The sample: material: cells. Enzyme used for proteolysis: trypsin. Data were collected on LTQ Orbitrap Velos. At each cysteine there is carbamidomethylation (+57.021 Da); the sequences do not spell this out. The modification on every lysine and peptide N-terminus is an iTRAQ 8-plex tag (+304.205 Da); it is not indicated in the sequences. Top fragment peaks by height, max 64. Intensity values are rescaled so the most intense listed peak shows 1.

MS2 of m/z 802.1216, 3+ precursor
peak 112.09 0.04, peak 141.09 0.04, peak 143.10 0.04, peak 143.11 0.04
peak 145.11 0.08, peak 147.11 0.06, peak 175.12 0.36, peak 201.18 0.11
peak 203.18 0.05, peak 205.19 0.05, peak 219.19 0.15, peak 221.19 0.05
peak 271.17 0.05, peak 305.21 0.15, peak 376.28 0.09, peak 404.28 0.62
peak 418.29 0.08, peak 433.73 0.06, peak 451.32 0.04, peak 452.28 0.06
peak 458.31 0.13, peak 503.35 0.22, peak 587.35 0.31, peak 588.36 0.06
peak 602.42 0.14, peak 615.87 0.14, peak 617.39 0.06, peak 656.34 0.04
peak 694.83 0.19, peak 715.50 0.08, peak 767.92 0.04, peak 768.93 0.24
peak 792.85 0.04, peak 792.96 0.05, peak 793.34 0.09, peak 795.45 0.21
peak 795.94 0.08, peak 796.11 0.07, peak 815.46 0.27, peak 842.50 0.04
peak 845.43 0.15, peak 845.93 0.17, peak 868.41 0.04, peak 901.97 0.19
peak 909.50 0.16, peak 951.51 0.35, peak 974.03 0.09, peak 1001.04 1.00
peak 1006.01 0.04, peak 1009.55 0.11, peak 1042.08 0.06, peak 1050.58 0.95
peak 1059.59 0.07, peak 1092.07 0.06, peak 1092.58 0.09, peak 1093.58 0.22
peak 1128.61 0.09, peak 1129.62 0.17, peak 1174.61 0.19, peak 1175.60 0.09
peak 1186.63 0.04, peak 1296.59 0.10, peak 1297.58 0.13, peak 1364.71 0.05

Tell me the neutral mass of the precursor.
2403.343 Da, from (m/z − 1.00728) × 3.

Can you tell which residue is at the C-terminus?
The residue is arginine (R).

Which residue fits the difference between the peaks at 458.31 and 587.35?
Spacing 129.04 -> glutamate (E), residue mass 129.04.

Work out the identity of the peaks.
175.12 -> y1+ +R | 458.31 -> y4+ +AVL | 587.35 -> y5+ +E | 815.46 -> y7+ +LD | 1174.61 -> y10+ +PFD | 845.43 -> y15++ | 901.97 -> y16++ +I | 951.51 -> y17++ +V | 1001.04 -> y18++ +V | 404.28 -> b1+ +V | 503.35 -> b2+ +V | 602.42 -> b3+ +V | 715.50 -> b4+ +I | 615.87 -> b9++ | 795.45 -> b12++ +PFD | 909.50 -> b14++ +LD | 974.03 -> b15++ +E | 1009.55 -> b16++ +A | 271.17 -> y2-NH3+ | 1050.58 -> b17-NH3++ | 376.28 -> a1+ | 796.11 -> precursor-H2O+++ | 112.09 -> immonium R-NH3 | 305.21 -> intact tag | 845.93 -> y15++ M+1

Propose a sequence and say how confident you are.
VVVIGSTNRPFDLDEAVLR
ID confidence: 0.99
Other possibilities: none in contention

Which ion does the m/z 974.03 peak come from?
The ion observed at m/z 974.03 is b15++. It represents the first 15 residues (VVVIGSTNRPFDLDE), charge 2+.

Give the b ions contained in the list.
b1, b2, b3, b4, b9, b12, b14, b15 and b16.